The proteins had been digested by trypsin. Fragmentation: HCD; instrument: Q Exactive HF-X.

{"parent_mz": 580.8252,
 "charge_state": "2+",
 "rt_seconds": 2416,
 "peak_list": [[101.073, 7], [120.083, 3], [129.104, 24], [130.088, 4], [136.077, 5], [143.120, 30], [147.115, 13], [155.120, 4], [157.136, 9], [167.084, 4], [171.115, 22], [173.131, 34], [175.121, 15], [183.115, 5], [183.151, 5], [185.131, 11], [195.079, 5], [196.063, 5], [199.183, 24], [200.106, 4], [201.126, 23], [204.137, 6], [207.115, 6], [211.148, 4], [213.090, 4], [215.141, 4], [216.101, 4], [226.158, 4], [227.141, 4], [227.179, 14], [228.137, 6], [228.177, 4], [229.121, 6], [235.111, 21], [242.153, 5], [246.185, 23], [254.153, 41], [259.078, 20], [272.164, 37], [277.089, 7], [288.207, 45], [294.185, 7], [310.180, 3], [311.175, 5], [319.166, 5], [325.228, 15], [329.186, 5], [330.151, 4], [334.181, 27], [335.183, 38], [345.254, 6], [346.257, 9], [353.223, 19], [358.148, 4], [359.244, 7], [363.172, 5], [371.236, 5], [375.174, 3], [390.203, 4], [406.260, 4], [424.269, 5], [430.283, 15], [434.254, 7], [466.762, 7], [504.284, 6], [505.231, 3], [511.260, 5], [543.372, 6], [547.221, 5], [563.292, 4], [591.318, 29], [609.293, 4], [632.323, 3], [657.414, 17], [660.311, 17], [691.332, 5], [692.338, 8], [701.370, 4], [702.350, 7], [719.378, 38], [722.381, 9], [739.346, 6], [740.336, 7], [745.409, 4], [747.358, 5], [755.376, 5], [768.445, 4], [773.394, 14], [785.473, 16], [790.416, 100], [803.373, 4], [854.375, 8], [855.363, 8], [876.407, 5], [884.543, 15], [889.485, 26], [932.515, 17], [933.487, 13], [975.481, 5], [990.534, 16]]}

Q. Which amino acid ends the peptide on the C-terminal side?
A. Arginine, i.e. R.

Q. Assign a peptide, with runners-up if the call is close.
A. GLTVAQSTDLR
Assignment confidence: confident

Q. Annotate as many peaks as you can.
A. Imm-Q at 101.073; a2 at 143.120; b2 at 171.115; y1 at 175.121; b3-H2O at 254.153; b3 at 272.164; y2 at 288.207; b4-H2O at 353.223; b4 at 371.236; y4 at 504.284; y5 at 591.318; y6-H2O at 701.370; y6-NH3 at 702.350; y6 at 719.378; y7-NH3 at 773.394; y7 at 790.416; y8 at 889.485; y9 at 990.534